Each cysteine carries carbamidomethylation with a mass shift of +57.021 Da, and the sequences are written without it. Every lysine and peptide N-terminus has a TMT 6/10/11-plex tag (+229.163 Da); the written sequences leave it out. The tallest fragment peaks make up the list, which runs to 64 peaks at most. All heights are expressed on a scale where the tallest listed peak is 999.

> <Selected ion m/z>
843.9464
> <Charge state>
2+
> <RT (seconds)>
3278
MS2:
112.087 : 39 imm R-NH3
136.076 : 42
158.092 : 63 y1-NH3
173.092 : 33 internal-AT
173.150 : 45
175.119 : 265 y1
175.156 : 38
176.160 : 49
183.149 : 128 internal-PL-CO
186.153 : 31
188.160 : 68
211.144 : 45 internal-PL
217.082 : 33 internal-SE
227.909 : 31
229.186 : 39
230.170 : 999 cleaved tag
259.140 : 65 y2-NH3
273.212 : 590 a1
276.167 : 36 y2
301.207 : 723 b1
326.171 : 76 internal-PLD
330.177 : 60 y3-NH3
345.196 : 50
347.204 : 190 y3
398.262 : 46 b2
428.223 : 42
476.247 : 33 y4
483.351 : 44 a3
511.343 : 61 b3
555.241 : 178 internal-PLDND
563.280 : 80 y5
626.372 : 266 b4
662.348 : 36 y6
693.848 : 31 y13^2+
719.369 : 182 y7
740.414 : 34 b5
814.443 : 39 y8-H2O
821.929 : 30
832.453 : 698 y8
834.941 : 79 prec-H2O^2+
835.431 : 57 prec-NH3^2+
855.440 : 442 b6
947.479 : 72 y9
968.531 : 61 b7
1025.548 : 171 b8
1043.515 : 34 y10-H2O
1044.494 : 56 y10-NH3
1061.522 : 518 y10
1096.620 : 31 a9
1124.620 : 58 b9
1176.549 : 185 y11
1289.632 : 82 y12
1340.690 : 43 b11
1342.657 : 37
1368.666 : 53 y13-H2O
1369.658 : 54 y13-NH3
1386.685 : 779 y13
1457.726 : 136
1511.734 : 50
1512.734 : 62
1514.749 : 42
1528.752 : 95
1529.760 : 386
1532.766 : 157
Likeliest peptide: APLDNDIGVSEATR 99%
Modifications: only the fixed ones
Theoretical neutral mass: 1685.8787 Da
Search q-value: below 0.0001
Protein match: Beta-galactosidase (lacZ, P00722)
Location: 788-801
Species: Escherichia coli

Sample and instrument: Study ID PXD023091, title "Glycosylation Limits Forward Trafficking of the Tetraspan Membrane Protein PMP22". The sample was prepared from Homo sapiens. The sample: strain: HEK293; material: cell lysate; treatment: anti-myc co-immunoprecipitation (PMP22 bait); extract: anti-myc immunoprecipitate; method: TMT 6-plex, MudPIT LC-MS/MS. The proteins underwent trypsin digestion. Fragmented using HCD.